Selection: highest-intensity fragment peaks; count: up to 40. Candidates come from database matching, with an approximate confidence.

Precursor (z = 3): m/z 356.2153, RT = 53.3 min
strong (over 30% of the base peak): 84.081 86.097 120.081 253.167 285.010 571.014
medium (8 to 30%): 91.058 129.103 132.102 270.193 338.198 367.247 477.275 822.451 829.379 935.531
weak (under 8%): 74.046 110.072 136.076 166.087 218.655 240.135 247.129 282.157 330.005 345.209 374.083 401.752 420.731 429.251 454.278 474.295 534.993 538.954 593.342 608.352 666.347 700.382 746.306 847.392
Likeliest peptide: LRPPEKVDL - 0.99
PTMs: none
Calculated monoisotopic mass: 1065.6182 Da
Precursor mass error: +5.5 ppm
Explained intensity: 41%
Bond coverage: 6 of 8
From protein: Nestin (NES, P48681)
Taxon: Homo sapiens
Peak identities: immonium K-NH3 84.081; immonium L/I 86.097; y1 132.102; y2 247.129; b2-NH3 253.167; b2 270.193; b3 367.247; b7-H2O^2 401.752; y4 474.295; y8^2 477.275; b5 593.342; int PPEKVD 666.347; y6 700.382; b8 935.531

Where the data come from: The sample analysed here came from Homo sapiens. Sample details: extract: MHC class I immunoprecipitated peptides. Measurement was carried out with no protease digestion. The data come from orbitrap.